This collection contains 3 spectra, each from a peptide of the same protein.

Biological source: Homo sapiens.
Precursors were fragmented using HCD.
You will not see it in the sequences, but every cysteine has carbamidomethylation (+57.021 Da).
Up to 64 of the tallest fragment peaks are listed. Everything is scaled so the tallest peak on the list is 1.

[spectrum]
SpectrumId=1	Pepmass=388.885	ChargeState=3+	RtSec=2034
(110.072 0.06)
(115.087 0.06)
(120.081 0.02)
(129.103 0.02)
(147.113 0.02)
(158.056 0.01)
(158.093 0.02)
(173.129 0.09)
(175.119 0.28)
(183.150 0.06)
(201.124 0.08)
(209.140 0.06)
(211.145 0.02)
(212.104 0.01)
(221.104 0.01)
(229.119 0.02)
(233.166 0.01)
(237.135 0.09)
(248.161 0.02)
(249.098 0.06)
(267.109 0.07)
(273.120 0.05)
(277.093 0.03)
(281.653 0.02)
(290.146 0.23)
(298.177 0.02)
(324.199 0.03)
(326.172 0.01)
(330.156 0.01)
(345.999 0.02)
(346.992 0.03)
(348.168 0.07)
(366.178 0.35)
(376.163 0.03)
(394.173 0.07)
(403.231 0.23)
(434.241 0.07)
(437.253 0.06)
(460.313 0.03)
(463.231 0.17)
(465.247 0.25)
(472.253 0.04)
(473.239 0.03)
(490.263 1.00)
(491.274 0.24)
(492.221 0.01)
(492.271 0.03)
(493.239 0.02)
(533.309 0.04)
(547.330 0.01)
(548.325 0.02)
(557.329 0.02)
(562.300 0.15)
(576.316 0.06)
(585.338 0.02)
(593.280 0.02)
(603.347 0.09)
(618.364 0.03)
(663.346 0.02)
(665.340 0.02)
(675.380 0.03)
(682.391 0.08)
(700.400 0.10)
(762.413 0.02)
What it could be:
1. VEHVPLSLDR (high)
Ions assigned:
m/z 175.119: y1
m/z 290.146: y2
m/z 403.231: y3
m/z 490.263: y4
m/z 603.347: y5
m/z 700.400: y6
m/z 229.119: b2
m/z 366.178: b3
m/z 465.247: b4
m/z 562.300: b5
m/z 281.653: b5(2+)
m/z 675.380: b6
m/z 762.413: b7
m/z 158.093: y1-NH3
m/z 273.120: y2-NH3
m/z 472.253: y4-H2O
m/z 473.239: y4-NH3
m/z 585.338: y5-H2O
m/z 682.391: y6-H2O
m/z 348.168: b3-H2O
m/z 201.124: a2
m/z 437.253: a4
m/z 183.150: int. PL-CO
m/z 209.140: int. HV-CO
m/z 211.145: int. PL
m/z 237.135: int. HV
m/z 249.098: int. EH-H2O
m/z 267.109: int. EH
m/z 298.177: int. PLS
m/z 463.231: int. EHVP
m/z 110.072: imm H

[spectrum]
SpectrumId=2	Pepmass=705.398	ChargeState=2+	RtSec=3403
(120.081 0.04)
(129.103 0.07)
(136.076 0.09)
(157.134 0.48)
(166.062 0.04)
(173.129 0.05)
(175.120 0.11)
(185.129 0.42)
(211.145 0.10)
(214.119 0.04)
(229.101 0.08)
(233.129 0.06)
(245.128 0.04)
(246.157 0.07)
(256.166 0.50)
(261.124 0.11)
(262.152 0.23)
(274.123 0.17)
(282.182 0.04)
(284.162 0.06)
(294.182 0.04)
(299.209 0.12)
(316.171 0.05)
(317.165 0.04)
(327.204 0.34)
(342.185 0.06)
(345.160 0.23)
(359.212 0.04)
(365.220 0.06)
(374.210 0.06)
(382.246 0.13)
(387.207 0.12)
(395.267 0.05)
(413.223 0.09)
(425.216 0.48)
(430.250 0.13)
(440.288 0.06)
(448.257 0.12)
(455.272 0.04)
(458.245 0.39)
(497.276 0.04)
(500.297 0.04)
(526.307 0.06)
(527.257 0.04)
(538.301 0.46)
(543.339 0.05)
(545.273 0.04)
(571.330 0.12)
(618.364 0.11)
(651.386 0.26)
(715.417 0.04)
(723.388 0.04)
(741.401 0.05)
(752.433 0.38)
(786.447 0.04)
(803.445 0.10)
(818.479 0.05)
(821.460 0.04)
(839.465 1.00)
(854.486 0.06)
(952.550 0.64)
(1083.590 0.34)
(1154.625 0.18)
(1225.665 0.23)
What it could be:
1. AIAAMLSTILYSR (high)
Ions assigned:
m/z 175.120: y1
m/z 262.152: y2
m/z 425.216: y3
m/z 538.301: y4
m/z 651.386: y5
m/z 752.433: y6
m/z 839.465: y7
m/z 952.550: y8
m/z 1083.590: y9
m/z 1154.625: y10
m/z 1225.665: y11
m/z 185.129: b2
m/z 256.166: b3
m/z 327.204: b4
m/z 458.245: b5
m/z 571.330: b6
m/z 245.128: y2-NH3
m/z 821.460: y7-H2O
m/z 741.401: b8-H2O
m/z 854.486: b9-H2O
m/z 157.134: a2
m/z 299.209: a4
m/z 430.250: a5
m/z 274.123: int. AAM
m/z 316.171: int. AML
m/z 387.207: int. IAAM
m/z 136.076: imm Y

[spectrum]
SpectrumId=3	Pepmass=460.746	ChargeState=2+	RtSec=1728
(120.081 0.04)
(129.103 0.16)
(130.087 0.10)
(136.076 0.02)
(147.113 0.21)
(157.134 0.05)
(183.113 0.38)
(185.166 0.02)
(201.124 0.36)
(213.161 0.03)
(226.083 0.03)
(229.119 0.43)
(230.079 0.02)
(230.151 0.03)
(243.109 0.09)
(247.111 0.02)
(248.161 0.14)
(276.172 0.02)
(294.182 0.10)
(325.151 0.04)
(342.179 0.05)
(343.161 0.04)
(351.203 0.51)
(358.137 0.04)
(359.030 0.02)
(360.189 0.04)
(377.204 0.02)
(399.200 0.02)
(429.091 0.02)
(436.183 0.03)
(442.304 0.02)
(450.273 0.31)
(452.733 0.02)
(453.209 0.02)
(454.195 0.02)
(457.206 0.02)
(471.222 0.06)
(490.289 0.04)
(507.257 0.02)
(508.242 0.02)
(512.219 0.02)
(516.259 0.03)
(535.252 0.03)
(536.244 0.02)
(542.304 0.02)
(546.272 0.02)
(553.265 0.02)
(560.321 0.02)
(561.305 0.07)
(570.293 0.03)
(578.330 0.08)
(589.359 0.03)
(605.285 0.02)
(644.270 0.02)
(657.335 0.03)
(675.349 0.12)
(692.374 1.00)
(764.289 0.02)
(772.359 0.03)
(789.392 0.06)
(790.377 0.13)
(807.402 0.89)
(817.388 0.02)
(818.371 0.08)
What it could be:
1. LDNQVGFK (high)
Ions assigned:
m/z 147.113: y1
m/z 294.182: y2
m/z 351.203: y3
m/z 450.273: y4
m/z 578.330: y5
m/z 692.374: y6
m/z 807.402: y7
m/z 229.119: b2
m/z 343.161: b3
m/z 471.222: b4
m/z 570.293: b5
m/z 129.103: y1-H2O
m/z 130.087: y1-NH3
m/z 276.172: y2-H2O
m/z 561.305: y5-NH3
m/z 675.349: y6-NH3
m/z 789.392: y7-H2O
m/z 790.377: y7-NH3
m/z 325.151: b3-H2O
m/z 453.209: b4-H2O
m/z 454.195: b4-NH3
m/z 553.265: b5-NH3
m/z 201.124: a2
m/z 230.079: int. DN
m/z 243.109: int. NQ
m/z 342.179: int. NQV
m/z 358.137: int. DNQ
m/z 399.200: int. NQVG
m/z 457.206: int. DNQV
m/z 120.081: imm F

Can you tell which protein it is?
Proteasome subunit beta type-1 (PSMB1, P20618).

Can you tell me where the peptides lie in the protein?
AIAAMLSTILYSR (115-127), LDNQVGFK (177-184), VEHVPLSLDR (189-198).

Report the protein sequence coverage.
13%, that is 31 of 241 residues.